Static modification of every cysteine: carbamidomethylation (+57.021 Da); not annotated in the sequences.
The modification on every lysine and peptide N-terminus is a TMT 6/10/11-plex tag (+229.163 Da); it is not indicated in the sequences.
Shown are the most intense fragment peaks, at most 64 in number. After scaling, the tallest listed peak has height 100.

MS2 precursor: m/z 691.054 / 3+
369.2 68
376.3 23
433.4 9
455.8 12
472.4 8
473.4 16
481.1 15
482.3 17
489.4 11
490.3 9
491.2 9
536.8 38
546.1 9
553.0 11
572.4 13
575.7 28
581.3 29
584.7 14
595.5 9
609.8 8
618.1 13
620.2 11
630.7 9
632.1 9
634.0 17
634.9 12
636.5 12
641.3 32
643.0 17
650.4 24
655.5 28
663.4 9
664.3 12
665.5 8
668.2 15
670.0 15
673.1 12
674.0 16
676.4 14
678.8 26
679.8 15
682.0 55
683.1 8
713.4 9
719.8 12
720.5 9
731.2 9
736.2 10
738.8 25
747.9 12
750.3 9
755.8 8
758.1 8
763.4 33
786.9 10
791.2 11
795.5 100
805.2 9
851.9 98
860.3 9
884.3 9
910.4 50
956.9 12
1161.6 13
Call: VSSM[+15.9949]PLTEAPAFILPPR (fairly high)
Elemental formula: C92[13C]4H156N21[15N]O26S
Monoisotopic mass: 2070.1386 Da
Share of listed intensity explained: 41%
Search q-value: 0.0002
From protein: Myosin light chain kinase, smooth muscle (Mylk, Q6PDN3)
Protein's organism: Mus musculus
Residues whose order the peaks leave open: V1-M4, P5-E8, P10-F12, P15-R17
Peak labels:
369.2,y3
482.3,y4
595.5,y5
910.4,y8
455.8,y8++
491.2,y9++
650.4,b4
1161.6,b9
581.3,b9++
738.8,b12++
851.9,b14++
536.8,b8-H2O++
795.5,b13++ or y7-H2O

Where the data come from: Sample source (organism): Mus musculus. Conditions of this sample: material: liver; strain: Collaborative Cross inbred strains (mixed); mixed: 10 Collaborative Cross mice of both sexes plus pooled reference channel. Proteins were proteolysed with trypsin. Setup: Orbitrap Fusion Lumos, CID. Low-resolution MS/MS; allow 0.5 m/z on fragment masses.